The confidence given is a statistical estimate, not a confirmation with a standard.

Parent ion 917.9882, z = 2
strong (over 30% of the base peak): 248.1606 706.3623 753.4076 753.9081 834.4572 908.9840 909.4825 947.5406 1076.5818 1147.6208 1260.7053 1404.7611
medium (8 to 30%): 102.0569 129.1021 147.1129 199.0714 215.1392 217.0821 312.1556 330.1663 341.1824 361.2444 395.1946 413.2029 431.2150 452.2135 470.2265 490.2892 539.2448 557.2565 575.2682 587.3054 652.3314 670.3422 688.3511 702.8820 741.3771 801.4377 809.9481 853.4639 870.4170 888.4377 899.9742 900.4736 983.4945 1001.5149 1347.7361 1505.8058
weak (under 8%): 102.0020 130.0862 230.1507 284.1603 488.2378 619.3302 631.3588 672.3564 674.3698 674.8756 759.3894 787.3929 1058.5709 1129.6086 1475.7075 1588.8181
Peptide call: ESLTGSIAEIKSEEITK
Probability: 0.99
Not ruled out: none in contention
Mods: none; Backbone bonds with an ion: 16 of 16; Observed mass: 1833.962 Da; Residues whose order the peaks leave open: none
Explained peaks: 102.0569 is a1+, 129.1021 is y1-H2O+, 130.0862 is y1-NH3+, 147.1129 is y1+, 199.0714 is b2-H2O+, 215.1392 is int LT, 217.0821 is b2+, 230.1507 is y2-H2O+, 248.1606 is y2+, 312.1556 is b3-H2O+, 330.1663 is b3+, 361.2444 is y3+, 413.2029 is b4-H2O+, 431.2150 is b4+, 470.2265 is b5-H2O+, 488.2378 is b5+, 490.2892 is y4+, 557.2565 is b6-H2O+, 575.2682 is b6+, 619.3302 is y5+, 670.3422 is b7-H2O+, 674.3698 is y12++, 674.8756 is y12++ 13C, 688.3511 is b7+, 702.8820 is y13++, 706.3623 is y6+, 741.3771 is b8-H2O+, 753.4076 is y14++, 753.9081 is y14++ 13C, 759.3894 is b8+, 801.4377 is y15-NH3++, 809.9481 is y15++, 834.4572 is y7+, 853.4639 is y16++, 870.4170 is b9-H2O+, 888.4377 is b9+, 908.9840 is parent-H2O++, 909.4825 is parent-H2O++ 13C, 947.5406 is y8+, 1001.5149 is b10+, 1058.5709 is y9-H2O+, 1076.5818 is y9+, 1129.6086 is b11+, 1147.6208 is y10+, 1260.7053 is y11+, 1347.7361 is y12+, 1404.7611 is y13+, 1505.8058 is y14+

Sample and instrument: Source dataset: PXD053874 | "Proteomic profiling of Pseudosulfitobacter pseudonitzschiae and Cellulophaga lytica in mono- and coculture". The study covers Cellulophaga lytica and Pseudosulfitobacter pseudonitzschiae. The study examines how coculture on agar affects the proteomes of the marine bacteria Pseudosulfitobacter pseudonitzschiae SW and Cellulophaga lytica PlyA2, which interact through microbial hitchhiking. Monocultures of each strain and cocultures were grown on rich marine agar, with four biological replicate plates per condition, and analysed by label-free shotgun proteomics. Cells harvested from RMAR agar plates, lysed in SDS/DTT buffer by sonication, digested using protein aggregation capture on microparticles; nano-LC (nLC1000) Orbitrap Exploris 480 data-dependent MS/MS, label-free quantification with MaxQuant. The sample: material: cells from agar colonies; medium: RMAR agar (1.2% agar). The proteins underwent trypsin digestion. Instrument: Orbitrap Exploris 480, HCD.